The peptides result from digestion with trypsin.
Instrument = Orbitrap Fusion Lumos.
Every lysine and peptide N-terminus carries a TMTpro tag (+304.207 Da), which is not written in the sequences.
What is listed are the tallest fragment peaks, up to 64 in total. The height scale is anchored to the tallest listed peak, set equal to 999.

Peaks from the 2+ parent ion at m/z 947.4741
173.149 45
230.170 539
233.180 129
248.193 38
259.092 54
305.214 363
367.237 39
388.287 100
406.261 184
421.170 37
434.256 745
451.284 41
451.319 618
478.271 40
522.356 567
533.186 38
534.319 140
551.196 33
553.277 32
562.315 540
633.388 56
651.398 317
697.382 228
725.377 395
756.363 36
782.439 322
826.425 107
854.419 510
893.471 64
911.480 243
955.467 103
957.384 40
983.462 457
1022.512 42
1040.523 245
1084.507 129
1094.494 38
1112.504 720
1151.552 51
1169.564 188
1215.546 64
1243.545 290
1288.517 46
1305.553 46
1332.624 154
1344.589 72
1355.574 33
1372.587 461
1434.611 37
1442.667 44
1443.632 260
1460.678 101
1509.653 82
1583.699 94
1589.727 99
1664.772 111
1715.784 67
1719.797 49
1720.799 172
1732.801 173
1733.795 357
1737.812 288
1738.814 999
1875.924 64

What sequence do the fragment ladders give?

The precursor, m/z 947.4741 with charge state 2+, has neutral mass 1892.934 Da.

y-ion series, C-terminus onward, starting at 19.018 (water plus a proton):
y1 451.319: +432.301 = K(+304.21)
y2 522.356: +71.037 = A
y3 651.398: +129.042 = E
y4 782.439: +131.041 = M
y5 911.480: +129.041 = E
y6 1040.523: +129.043 = E
y7 1169.564: +129.041 = E
y8 1332.624: +163.060 = Y
y9 1460.678: +128.054 = Q
End of the y ladder to MH+: 433.26 = E with the terminal +304.21

b ladder from the N-terminus, baseline proton = 1.007:
b1 434.256: +433.249 = E with the terminal +304.21
b2 562.315: +128.059 = Q
b3 725.377: +163.062 = Y
b4 854.419: +129.042 = E
b5 983.462: +129.043 = E
b6 1112.504: +129.042 = E
b7 1243.545: +131.041 = M
b8 1372.587: +129.042 = E
b9 1443.632: +71.045 = A
From the last b ion to the whole peptide (MH+ - H2O): 432.30 = K(+304.21)

We match the spectrum to EQYEEEMEAK, calculated mass 1892.932 Da.

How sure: 99%
Explained peaks:
b1: 434.256
b6: 1112.504
y1: 451.319
y2: 522.356
b2: 562.315
b4: 854.419
b8: 1372.587
b5: 983.462
b3: 725.377
whole tag: 305.214
y4: 782.439
y3: 651.398
b7: 1243.545
b9: 1443.632
y6: 1040.523
y5: 911.480
a3: 697.382
y7: 1169.564
a1: 406.261
y8: 1332.624
a2: 534.319
a6: 1084.507
a4: 826.425
a5: 955.467
y9: 1460.678
a8: 1344.589
y5-18: 893.471
a7: 1215.546
y3-18: 633.388
internal EE: 259.092
y7-18: 1151.552
y9-18: 1442.667
y6-18: 1022.512
b6-18: 1094.494
internal QYE: 421.170
internal YEEE: 551.196